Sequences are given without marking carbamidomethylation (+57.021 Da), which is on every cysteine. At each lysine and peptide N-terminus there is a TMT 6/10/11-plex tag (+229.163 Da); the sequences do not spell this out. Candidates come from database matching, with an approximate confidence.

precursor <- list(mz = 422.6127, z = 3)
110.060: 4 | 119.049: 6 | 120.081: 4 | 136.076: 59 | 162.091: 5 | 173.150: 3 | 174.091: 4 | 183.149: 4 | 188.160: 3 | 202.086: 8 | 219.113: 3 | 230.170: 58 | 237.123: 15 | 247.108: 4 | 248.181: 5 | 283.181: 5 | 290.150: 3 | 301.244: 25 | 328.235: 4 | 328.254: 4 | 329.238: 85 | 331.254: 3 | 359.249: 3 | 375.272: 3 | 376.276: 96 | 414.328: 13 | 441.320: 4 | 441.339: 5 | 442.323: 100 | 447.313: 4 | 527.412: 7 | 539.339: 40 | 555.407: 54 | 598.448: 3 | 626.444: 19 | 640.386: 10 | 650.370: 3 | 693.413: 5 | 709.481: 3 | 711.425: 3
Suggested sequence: VILATYK, 99%
PTMs: only the fixed ones
Molecular formula: C55[13C]8H106N10[15N]2O14
Monoisotopic mass: 1264.8161 Da
Share of listed intensity explained: 85%
Bonds covered: 6 of 6
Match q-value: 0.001
Species: Plasmodium falciparum
Peak labels:
ion	m/z
y1	376.276
y2	539.339
y3	640.386
y4	711.425
b1	329.238
b2	442.323
b3	555.407
b4	626.444
y1-NH3	359.249
y4-H2O	693.413
b5-H2O	709.481
a1	301.244
a2	414.328
a3	527.412
a4	598.448
immonium Y	136.076
cleaved tag	230.170

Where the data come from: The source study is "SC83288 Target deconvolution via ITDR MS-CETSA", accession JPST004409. The sample was taken from Plasmodium falciparum. Sample details: run type: fraction series; material: live cells; treatment: SC83288 dose series and vehicle (DMSO); thermal challenge temperature: 37 °C; TMT channels: 10-point SC83288 concentration range and DMSO; fraction: 8. Peptides were generated by digestion with trypsin. Instrument: Q Exactive (fragmentation by HCD).